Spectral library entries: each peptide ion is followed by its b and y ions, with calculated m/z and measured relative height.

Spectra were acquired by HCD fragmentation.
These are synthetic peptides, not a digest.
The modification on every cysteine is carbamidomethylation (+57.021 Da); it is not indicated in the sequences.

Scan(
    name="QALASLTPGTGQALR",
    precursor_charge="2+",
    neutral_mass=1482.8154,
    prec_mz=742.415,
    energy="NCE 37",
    mz=[175.119, 200.103, 288.203, 313.187, 359.240, 384.224, 400.225, 471.256, 544.320, 645.368, 702.389, 799.442, 900.490, 1013.574, 1100.606, 1171.643, 1284.727, 1355.764],
    relInt=[140, 260, 20, 310, 20, 40, 50, 30, 50, 30, 80, 999, 380, 190, 330, 290, 120, 20],
    ion=["y1+", "b2+", "y2+", "b3+", "y3+", "b4+", "y8++", "b5+", "y5+", "y6+", "y7+", "y8+", "y9+", "y10+", "y11+", "y12+", "y13+", "y14+"]
)

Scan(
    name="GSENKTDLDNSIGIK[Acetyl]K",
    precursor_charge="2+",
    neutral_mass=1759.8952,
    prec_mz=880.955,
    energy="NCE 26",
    mz=[147.113, 317.218, 388.146, 430.302, 487.324, 516.241, 600.408, 617.289, 687.385, 732.316, 744.407, 801.483, 808.928, 845.400, 916.510, 960.427, 1029.594, 1144.621, 1245.668, 1274.586, 1444.691],
    relInt=[120, 899, 90, 120, 649, 100, 110, 320, 160, 380, 719, 450, 120, 110, 390, 370, 350, 619, 999, 110, 150],
    ion=["y1+", "y2+", "b4+", "y3+", "y4+", "b5+", "y5+", "b6+", "y12++", "b7+", "y13++", "y7+", "y14++", "b8+", "y8+", "b9+", "y9+", "y10+", "y11+", "b12+", "b14+"]
)

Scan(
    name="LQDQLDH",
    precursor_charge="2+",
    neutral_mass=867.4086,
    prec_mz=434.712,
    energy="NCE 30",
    mz=[156.077, 242.150, 256.627, 271.104, 357.177, 378.170, 384.188, 485.235, 512.246, 627.273, 755.332],
    relInt=[659, 300, 10, 579, 100, 50, 270, 20, 120, 999, 220],
    ion=["y1+", "b2+", "y4++", "y2+", "b3+", "y6++", "y3+", "b4+", "y4+", "y5+", "y6+"]
)

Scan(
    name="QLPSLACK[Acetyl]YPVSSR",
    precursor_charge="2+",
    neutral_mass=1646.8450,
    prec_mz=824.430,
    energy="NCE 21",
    mz=[242.150, 262.151, 349.183, 539.319, 545.304, 610.356, 611.816, 703.858, 708.367, 760.401, 770.387, 878.473, 940.492, 1038.504, 1103.555, 1109.541, 1222.625, 1299.677, 1309.657, 1406.710],
    relInt=[80, 20, 50, 20, 170, 30, 10, 999, 80, 30, 10, 40, 20, 110, 40, 110, 20, 10, 10, 170],
    ion=["b2+", "y2+", "y3+", "b5+", "y5+", "b6+", "y10++", "y12++", "y6+", "y13++", "b7+", "y7+", "b8+", "y8+", "b9+", "y9+", "y10+", "b11+", "y11+", "y12+"]
)

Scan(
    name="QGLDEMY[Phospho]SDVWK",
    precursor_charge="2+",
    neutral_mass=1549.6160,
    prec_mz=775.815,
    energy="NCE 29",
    mz=[147.113, 186.087, 299.171, 333.192, 414.198, 432.261, 504.698, 547.287, 569.220, 626.733, 634.320, 877.349, 1008.390, 1137.432, 1252.459, 1365.543, 1422.565],
    relInt=[360, 370, 370, 969, 80, 300, 100, 110, 70, 90, 470, 959, 999, 200, 519, 90, 90],
    ion=["y1+", "b2+", "b3+", "y2+", "b4+", "y3+", "y7++", "y4+", "y8++", "y9++", "y5+", "y6+", "y7+", "y8+", "y9+", "y10+", "y11+"]
)